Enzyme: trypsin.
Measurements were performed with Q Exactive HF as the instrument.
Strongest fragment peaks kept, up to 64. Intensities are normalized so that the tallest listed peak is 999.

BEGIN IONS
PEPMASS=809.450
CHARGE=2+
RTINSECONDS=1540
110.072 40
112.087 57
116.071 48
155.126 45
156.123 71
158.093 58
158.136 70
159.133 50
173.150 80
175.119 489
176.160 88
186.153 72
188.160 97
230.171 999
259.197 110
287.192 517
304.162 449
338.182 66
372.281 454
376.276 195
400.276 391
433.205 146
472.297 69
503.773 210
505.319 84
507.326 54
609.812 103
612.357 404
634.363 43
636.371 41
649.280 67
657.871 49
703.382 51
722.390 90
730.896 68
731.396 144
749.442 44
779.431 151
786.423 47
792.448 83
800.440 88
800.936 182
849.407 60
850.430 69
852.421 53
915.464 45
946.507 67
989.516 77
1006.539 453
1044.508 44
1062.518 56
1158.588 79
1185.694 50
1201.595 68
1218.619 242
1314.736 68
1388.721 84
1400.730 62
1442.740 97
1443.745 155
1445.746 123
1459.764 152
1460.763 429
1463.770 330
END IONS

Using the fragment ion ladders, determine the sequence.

The precursor at m/z 809.450 with charge 2+ has a neutral mass of 1616.885 Da.

y ladder (C-terminus first), start = water + proton (19.018):
y1 175.119: +156.101 = R
y2 304.162: +129.043 = E
y3 433.205: +129.043 = E
y5 649.280: +216.075 = a gap, perhaps D + T, or E + S
y6 1006.539: +357.259 = K(+229.16)
y8 1218.619: +212.080 = a gap, perhaps D + P
Remainder from the last y ion to MH+: 399.27 = a gap, perhaps A + V, or G + L/I, after taking off the terminal +229.16

b series, read from the N-terminus, starting from a proton (1.007):
b1 287.192: +286.185 = G with the terminal +229.16
b2 400.276: +113.084 = L/I
b4 612.357: +212.081 = a gap, perhaps D + P
b 1185.694: +573.337 = a gap that this step does not resolve
b 1314.736: +129.042 = E
Step from the final b ion to the whole peptide (MH+ - H2O): 285.15 = a gap, perhaps E + R, or V + W

The steps fix (tmt)-GL<gap 212.081>K(tmt)<gap 216.075>EER, where a mass stands for residues that they leave open. Any L could be I.

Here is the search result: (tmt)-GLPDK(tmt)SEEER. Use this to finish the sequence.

212.081: PD, 212.080 by calculation
216.075: SE, 216.075 by calculation
The peptide's calculated mass is 1616.878 Da.

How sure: high, 99%
Identified fragments: 175.119 = y1, 304.162 = y2, 433.205 = y3, 649.280 = y5, 1006.539 = y6, 503.773 = y6^2+, 1218.619 = y8, 609.812 = y8^2+, 287.192 = b1, 400.276 = b2, 612.357 = b4, 1185.694 = b7, 1314.736 = b8, 657.871 = b8^2+, 722.390 = b9^2+, 158.093 = y1-17, 989.516 = y6-17, 1201.595 = y8-17, 259.197 = a1, 372.281 = a2, 800.440 = precursor-18^2+, 800.936 = precursor-17^2+, 703.382 = internal K(tmt)SEE, 786.423 = internal PDK(tmt)SE, 915.464 = internal PDK(tmt)SEE, 112.087 = immonium R-17, 230.171 = cleaved tag